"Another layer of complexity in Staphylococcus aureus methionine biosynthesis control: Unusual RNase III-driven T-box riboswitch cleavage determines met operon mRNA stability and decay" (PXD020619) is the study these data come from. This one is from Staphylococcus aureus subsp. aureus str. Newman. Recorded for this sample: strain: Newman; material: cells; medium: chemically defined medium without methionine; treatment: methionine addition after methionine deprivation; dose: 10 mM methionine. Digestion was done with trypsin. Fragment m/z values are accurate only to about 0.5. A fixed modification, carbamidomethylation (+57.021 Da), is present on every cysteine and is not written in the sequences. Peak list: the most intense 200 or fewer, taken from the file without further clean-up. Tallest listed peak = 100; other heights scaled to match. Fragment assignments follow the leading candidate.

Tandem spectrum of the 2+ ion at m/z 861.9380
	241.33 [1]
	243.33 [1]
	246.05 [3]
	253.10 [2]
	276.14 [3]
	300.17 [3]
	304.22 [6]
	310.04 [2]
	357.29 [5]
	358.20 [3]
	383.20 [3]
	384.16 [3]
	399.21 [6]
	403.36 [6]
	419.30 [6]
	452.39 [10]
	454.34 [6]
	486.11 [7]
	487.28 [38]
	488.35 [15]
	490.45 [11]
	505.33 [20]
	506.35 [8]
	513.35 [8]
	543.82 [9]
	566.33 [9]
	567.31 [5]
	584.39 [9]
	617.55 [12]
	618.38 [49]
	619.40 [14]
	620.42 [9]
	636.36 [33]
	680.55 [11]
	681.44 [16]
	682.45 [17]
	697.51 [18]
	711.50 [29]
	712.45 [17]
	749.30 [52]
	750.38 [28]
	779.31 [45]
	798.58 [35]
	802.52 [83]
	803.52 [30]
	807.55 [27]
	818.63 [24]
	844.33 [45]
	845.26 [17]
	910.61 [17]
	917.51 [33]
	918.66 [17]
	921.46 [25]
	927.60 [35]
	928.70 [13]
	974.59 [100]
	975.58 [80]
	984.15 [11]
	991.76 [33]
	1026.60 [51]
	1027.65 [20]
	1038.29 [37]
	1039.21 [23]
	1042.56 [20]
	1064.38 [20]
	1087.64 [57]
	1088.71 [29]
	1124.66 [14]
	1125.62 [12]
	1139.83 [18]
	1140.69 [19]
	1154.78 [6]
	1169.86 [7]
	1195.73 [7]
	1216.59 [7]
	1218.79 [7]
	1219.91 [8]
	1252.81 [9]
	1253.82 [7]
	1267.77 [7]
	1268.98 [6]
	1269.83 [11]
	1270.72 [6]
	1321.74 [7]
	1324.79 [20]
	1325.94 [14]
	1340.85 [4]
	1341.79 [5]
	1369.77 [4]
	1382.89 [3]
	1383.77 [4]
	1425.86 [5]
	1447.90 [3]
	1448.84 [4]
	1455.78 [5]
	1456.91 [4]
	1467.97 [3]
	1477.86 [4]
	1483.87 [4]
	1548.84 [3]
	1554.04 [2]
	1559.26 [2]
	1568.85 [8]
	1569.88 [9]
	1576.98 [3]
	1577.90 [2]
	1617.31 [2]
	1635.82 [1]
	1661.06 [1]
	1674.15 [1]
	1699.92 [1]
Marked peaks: 276.14 [y2 +TR] | 490.45 [y4 +TI] | 618.38 [y5 +Q] | 802.52 [y7 +PS] | 917.51 [y8 +D] | 974.59 [y9 +G] | 1087.64 [y10 +I] | 1218.79 [y11 +M] | 505.33 [b4] | 636.36 [b5 +M] | 749.30 [b6 +I] | 921.46 [b8 +GD] | 1447.90 [b13] | 1548.84 [b14 +T] | 487.28 [b4-H2O] | 1216.59 [b11-NH3] | 488.35 [b4-H2O M+1] | 506.35 [b4 M+1] | 619.40 [y5 M+1] | 750.38 [b6 M+1] | 803.52 [y7 M+1] | 918.66 [y8 M+1] | 1088.71 [y10 M+1] | 1448.84 [b13 M+1]
Interpretation: [+26.0157]-ITYTMIGDPSQTITR
Confidence in the match: fairly confident, 85%
Modifications: an acetaldehyde adduct on the N-terminus; Precursor mass error: -2.5 ppm; Source protein: Alkyl hydroperoxide reductase C (ahpC, P0A0B5); Protein positions: 94-108; Taxon: Staphylococcus aureus; Observed mass: 1721.861 Da; Order not fixed by the main ion series: I1-T4, P9-S10, T12-I13